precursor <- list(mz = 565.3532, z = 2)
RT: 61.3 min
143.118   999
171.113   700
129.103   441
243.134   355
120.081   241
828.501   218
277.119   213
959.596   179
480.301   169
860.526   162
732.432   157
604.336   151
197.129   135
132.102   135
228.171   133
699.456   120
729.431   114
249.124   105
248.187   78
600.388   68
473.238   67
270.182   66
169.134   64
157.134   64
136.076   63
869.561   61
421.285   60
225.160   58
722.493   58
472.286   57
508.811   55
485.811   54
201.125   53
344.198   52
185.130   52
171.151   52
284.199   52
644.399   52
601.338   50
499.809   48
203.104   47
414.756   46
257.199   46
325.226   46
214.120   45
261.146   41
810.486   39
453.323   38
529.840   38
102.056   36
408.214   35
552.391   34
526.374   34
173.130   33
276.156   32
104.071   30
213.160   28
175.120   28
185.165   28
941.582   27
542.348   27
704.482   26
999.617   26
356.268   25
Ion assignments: 102.056 = Imm-E, 120.081 = Imm-F, 132.102 = y1, 143.118 = a2, 169.134 = internal PV-CO, 171.113 = b2, 197.129 = internal PV, 228.171 = internal VK, 243.134 = y2-H2O, 249.124 = internal FE-CO, 257.199 = internal KK, 261.146 = y2, 270.182 = b3, 277.119 = internal FE, 325.226 = internal KPV, 344.198 = internal PVF, 356.268 = internal VKK, 408.214 = y3, 453.323 = internal VKKP, 473.238 = internal PVFE, 480.301 = y8++, 499.809 = b9++, 526.374 = b5, 529.840 = y9++, 604.336 = y5, 704.482 = b7-H2O, 722.493 = b7, 732.432 = y6, 860.526 = y7, 869.561 = b8, 941.582 = y8-H2O, 959.596 = y8
ID: AVVKKPVFEL (99%)
Formula: C55H92N12O13
Precursor mass error: +1.0 ppm
Bond coverage: 8 of 9
Protein: C-CAP/cofactor C-like domain-containing protein (AXG93_613s1030, A0A176VNS2)
Species: Marchantia polymorpha
Precursor neutral mass: 1128.692 Da

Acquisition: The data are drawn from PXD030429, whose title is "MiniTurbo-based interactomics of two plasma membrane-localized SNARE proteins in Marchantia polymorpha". Sample from Marchantia polymorpha. The sample was digested using trypsin. Which instrument and fragmentation? Q Exactive and HCD.